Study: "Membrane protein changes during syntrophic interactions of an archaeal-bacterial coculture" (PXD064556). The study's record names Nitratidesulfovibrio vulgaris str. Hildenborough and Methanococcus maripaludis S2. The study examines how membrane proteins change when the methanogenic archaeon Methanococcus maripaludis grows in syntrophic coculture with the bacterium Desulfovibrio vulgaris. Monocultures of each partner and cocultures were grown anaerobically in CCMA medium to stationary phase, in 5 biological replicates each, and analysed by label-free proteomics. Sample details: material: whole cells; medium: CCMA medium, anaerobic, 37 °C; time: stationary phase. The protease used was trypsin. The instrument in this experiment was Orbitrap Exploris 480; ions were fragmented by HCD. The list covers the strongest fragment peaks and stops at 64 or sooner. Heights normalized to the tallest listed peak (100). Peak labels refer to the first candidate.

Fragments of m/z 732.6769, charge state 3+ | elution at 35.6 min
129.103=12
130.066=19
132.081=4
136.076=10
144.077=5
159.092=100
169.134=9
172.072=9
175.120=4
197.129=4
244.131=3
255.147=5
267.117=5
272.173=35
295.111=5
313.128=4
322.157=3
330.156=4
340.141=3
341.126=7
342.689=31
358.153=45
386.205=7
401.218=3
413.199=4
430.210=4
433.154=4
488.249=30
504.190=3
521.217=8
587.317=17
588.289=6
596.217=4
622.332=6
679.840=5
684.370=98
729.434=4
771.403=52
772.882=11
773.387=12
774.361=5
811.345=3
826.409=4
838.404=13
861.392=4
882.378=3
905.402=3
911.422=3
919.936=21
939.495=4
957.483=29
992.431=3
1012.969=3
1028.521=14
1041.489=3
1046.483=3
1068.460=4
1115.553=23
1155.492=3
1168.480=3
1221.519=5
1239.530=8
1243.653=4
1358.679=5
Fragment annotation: y1 +R = 175.120, y2 +P = 272.173, y3 +E = 401.218, y4 +S = 488.249, y5 +V = 587.317, y6 +P = 684.370, y6²⁺ = 342.689, y7 +S = 771.403, y7²⁺ = 386.205, y8 +W = 957.483, y9 +A = 1028.521, y10 +S = 1115.553, y11 +K = 1243.653, y11²⁺ = 622.332, y12 +D = 1358.679, y12²⁺ = 679.840, y13²⁺ +W = 772.882, y14²⁺ +M = 838.404, y15²⁺ +Y = 919.936, y16²⁺ +W = 1012.969, y17²⁺ +G = 1041.489, b2 +NG = 172.072, b3 +W = 358.153, b4 +Y = 521.217, b10 = 1239.530, y2-NH3 = 255.147, y15-NH3²⁺ = 911.422, b3-H2O = 340.141, b3-NH3 = 341.126, b4-NH3 = 504.190, b10-H2O = 1221.519, a2 = 144.077, a3 = 330.156, internal-PV-CO = 169.134, internal-PV = 197.129, internal-DK = 244.131, internal-YM-CO = 267.117, internal-YM = 295.111, internal-WDK = 430.210, internal-MWD = 433.154, internal-YMWD = 596.217, Y immonium = 136.076, W immonium = 159.092, y13²⁺ iso1 = 773.387
Best hit: NGWYMWDKSAWSPVSEPR
Estimated confidence: near certain, 99%
Chemical formula: C101H138N26O28S; Theoretical neutral mass: 2194.9895 Da; Error: +8.8 ppm; Explained intensity: 87%; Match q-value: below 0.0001; Measured neutral mass: 2195.009 Da